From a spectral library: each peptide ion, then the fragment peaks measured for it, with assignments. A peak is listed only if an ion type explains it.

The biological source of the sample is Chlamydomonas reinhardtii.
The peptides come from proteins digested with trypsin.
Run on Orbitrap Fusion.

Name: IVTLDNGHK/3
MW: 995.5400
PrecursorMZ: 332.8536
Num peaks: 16
110.071 35 imm. H
129.102 19 y1-H2O
130.086 19 y1-NH3
147.113 11 y1
185.165 61 a2
266.161 15 y2-H2O
284.171 21 y2
341.194 11 y3
392.701 15 y7++
424.157 12 internal DNGH
455.236 41 y4
552.252 23 y5-H2O
570.263 100 y5
665.337 12 y6-H2O
683.347 50 y6
784.395 27 y7
Reliability: confident